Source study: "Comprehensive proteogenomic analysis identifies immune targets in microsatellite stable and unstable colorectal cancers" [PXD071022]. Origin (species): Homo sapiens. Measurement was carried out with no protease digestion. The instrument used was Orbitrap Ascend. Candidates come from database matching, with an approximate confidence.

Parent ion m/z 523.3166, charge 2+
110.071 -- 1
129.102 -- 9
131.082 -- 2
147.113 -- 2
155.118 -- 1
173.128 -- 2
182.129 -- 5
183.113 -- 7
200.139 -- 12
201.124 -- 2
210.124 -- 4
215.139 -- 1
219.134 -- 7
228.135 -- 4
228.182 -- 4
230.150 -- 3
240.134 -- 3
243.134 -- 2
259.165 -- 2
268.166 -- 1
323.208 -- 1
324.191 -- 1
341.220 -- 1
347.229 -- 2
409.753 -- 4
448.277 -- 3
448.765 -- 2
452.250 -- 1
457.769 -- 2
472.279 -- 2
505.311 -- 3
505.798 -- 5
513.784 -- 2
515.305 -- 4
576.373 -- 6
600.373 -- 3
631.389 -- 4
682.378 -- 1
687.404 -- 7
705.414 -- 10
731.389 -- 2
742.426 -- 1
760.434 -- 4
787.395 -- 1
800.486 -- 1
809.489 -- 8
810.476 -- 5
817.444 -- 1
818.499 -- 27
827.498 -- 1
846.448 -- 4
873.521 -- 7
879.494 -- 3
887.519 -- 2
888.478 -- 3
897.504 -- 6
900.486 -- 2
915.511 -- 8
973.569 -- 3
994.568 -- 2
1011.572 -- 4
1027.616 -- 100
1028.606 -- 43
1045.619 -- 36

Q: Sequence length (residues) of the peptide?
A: Residues: 9.

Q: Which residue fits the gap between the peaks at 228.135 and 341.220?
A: The gap is 113.085, which matches leucine or isoleucine (L/I), residue mass 113.084.

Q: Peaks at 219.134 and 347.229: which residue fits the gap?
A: The spacing comes out at 128.095. That corresponds to lysine (K), residue mass 128.095.

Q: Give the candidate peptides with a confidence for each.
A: QVIEKTKSL
Match confidence: very high

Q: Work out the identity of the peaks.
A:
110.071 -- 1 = unknown
129.102 -- 9 = unknown
131.082 -- 2 = unknown
147.113 -- 2 = unknown
155.118 -- 1 = unknown
173.128 -- 2 = unknown
182.129 -- 5 = unknown
183.113 -- 7 = unknown
200.139 -- 12 = a2
201.124 -- 2 = y2-H2O
210.124 -- 4 = b2-H2O
215.139 -- 1 = unknown
219.134 -- 7 = y2
228.135 -- 4 = b2
228.182 -- 4 = unknown
230.150 -- 3 = unknown
240.134 -- 3 = unknown
243.134 -- 2 = unknown
259.165 -- 2 = unknown
268.166 -- 1 = unknown
323.208 -- 1 = b3-H2O
324.191 -- 1 = b3-NH3
341.220 -- 1 = b3
347.229 -- 2 = y3
409.753 -- 4 = y7^2+
448.277 -- 3 = y4
448.765 -- 2 = b8-H2O^2+
452.250 -- 1 = b4-H2O
457.769 -- 2 = b8^2+
472.279 -- 2 = internal IEKT
505.311 -- 3 = unknown
505.798 -- 5 = unknown
513.784 -- 2 = unknown
515.305 -- 4 = unknown
576.373 -- 6 = y5
600.373 -- 3 = unknown
631.389 -- 4 = unknown
682.378 -- 1 = b6-NH3
687.404 -- 7 = y6-H2O
705.414 -- 10 = y6
731.389 -- 2 = unknown
742.426 -- 1 = unknown
760.434 -- 4 = unknown
787.395 -- 1 = unknown
800.486 -- 1 = y7-H2O
809.489 -- 8 = b7-H2O
810.476 -- 5 = b7-NH3
817.444 -- 1 = unknown
818.499 -- 27 = y7
827.498 -- 1 = b7
846.448 -- 4 = unknown
873.521 -- 7 = unknown
879.494 -- 3 = unknown
887.519 -- 2 = unknown
888.478 -- 3 = unknown
897.504 -- 6 = b8-NH3
900.486 -- 2 = unknown
915.511 -- 8 = unknown
973.569 -- 3 = unknown
994.568 -- 2 = unknown
1011.572 -- 4 = unknown
1027.616 -- 100 = unknown
1028.606 -- 43 = unknown
1045.619 -- 36 = precursor

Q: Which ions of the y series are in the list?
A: y2, y3, y4, y5, y6 and y7.